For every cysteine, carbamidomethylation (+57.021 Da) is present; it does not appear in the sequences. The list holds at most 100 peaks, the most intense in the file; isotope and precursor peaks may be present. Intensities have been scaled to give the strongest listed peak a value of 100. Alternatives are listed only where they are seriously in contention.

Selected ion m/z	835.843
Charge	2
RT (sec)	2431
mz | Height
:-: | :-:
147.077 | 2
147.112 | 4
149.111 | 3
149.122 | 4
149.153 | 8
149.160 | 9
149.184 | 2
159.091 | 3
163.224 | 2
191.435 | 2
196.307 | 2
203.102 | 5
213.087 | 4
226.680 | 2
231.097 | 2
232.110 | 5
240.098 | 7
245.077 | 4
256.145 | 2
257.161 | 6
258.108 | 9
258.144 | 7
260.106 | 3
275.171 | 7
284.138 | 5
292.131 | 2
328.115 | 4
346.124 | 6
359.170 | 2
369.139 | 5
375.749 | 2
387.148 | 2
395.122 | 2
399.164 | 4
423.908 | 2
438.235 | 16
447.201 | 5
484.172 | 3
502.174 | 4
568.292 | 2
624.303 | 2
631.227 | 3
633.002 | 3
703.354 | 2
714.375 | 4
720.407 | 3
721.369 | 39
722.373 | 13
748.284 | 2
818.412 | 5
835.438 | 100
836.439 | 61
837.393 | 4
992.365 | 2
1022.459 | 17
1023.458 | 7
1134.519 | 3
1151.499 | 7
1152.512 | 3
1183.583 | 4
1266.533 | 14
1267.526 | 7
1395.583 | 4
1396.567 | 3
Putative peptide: SSTEDEGEDPWYQK
P(correct): 0.99
Not ruled out: none close
Mods: none | Share of listed intensity explained: 46% | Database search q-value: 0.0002 | Organism: Homo sapiens | Precursor neutral mass: 1669.671 Da | Termini: one end was not made by the enzyme | Residues the ladder does not order: S1-T3, G7-D9
Interpreted peaks:
721.369,y5
1022.459,y8
438.235,y3
1266.533,y10
722.373,y5 13C
258.108,b3-H2O
258.144,y2-NH3
1151.499,y9
1023.458,y8 13C
1267.526,y10 13C
275.171,y2
257.161,y2-H2O
346.124,int TED
447.201,int PWY
284.138,int PW
203.102,int TE-CO
213.087,int DP
1395.583,y11
502.174,b5-H2O
399.164,int DPW
147.112,y1
328.115,int TED-H2O
245.077,int ED
631.227,b6-H2O
1152.512,y9 13C
159.091,imm. W
147.077,a2
387.148,b4-H2O
624.303,y4
231.097,int TE
256.145,int PW-CO
292.131,int YQ

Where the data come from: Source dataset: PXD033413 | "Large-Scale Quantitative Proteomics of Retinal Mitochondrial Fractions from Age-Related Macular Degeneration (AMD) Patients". Biological source: Homo sapiens. Recorded for this sample: material: retinal pigment epithelium, organelle-enriched fraction; clinical group: early AMD (Minnesota Grading System stage 2). Protein cleavage by trypsin. Instrument used: Orbitrap Fusion Lumos.